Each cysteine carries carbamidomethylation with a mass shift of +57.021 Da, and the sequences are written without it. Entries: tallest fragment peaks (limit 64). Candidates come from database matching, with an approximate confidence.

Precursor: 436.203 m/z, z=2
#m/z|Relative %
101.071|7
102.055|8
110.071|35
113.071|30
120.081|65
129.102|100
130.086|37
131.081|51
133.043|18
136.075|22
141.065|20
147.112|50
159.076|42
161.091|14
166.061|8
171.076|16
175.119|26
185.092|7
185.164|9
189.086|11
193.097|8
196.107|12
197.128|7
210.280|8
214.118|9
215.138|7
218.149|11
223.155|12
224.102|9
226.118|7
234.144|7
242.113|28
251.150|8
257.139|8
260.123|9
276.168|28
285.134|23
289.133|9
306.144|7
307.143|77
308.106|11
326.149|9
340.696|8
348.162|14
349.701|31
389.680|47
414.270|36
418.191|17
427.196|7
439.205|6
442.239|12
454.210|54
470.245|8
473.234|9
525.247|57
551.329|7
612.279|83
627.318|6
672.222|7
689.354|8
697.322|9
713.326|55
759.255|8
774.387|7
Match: GTTSAFCK [0.99]
Modified residues: only the fixed ones; Chemical formula: C36H58N10O13S; Monoisotopic mass: 870.3906 Da; Matched intensity: 61%
Peak labels: y1 147.112, y2 307.143, y3 454.210, y4 525.247, y5 612.279, y6 713.326, b2 159.076, b3 260.123, b5 418.191, y1-H2O 129.102, y1-NH3 130.086, y2-H2O 289.133, y6-H2O 2+ 348.162, b2-H2O 141.065, b3-H2O 242.113, a2 131.081, precursor-H2O 2+ 427.196, int. TS-CO 161.091, int. TS-H2O 171.076, int. TS 189.086, int. SAF 306.144, int. FC 308.106, imm F 120.081, imm C(cam) 133.043

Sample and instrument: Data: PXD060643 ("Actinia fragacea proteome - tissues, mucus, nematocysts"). The biological source of the sample is Actinia fragacea. Experimental condition: material: nematocysts; extract: SDT buffer protein extract, trypsin digest. Enzyme used for proteolysis: trypsin. Data acquired on Q Exactive HF.